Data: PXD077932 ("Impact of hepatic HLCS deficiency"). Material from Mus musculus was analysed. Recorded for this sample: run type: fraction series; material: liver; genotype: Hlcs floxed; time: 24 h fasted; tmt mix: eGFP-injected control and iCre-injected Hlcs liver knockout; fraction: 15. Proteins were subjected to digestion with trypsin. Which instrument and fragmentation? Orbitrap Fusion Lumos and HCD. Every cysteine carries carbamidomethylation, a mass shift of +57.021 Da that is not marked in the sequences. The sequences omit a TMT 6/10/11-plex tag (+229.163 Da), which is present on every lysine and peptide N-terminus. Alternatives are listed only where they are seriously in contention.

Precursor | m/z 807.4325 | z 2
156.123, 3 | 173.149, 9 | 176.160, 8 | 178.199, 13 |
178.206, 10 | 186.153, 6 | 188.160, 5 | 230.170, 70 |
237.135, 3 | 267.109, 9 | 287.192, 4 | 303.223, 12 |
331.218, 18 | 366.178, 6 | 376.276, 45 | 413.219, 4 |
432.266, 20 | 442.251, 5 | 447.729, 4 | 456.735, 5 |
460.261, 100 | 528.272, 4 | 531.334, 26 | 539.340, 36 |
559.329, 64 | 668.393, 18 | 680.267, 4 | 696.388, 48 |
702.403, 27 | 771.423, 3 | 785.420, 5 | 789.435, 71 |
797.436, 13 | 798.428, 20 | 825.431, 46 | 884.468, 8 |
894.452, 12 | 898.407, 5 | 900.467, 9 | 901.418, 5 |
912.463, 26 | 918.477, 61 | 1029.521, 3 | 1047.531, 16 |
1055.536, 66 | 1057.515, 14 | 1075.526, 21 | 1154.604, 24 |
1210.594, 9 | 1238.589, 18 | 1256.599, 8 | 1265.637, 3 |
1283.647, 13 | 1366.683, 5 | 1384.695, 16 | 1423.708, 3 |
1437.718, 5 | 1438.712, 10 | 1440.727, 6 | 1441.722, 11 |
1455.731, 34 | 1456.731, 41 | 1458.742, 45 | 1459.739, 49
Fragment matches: 376.276: y1+ | 539.340: y2+ | 702.403: y3+ | 789.435: y4+ | 918.477: y5+ | 1055.536: y6+ | 528.272: y6++ | 1154.604: y7+ | 1283.647: y8+ | 331.218: b1+ | 460.261: b2+ | 559.329: b3+ | 696.388: b4+ | 825.431: b5+ | 413.219: b5++ | 912.463: b6+ | 456.735: b6++ | 1075.526: b7+ | 1238.589: b8+ | 771.423: y4-H2O+ | 900.467: y5-H2O+ | 1265.637: y8-H2O+ | 442.251: b2-H2O+ | 894.452: b6-H2O+ | 447.729: b6-H2O++ | 1057.515: b7-H2O+ | 303.223: a1+ | 432.266: a2+ | 531.334: a3+ | 668.393: a4+ | 797.436: a5+ | 884.468: a6+ | 1047.531: a7+ | 1210.594: a8+ | 798.428: prec-H2O++ | 237.135: internal-VH | 267.109: internal-HE | 366.178: internal-EVH | 230.170: whole tag
What it could be: {"TEVHESYYK": 0.99}
Molecular formula: C68[13C]8H114N14[15N]2O22 | Theoretical neutral mass: 1612.8503 Da | Mass error: +0.1 ppm | Bond coverage: 8 of 8 | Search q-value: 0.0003 | Residues the ladder does not order: none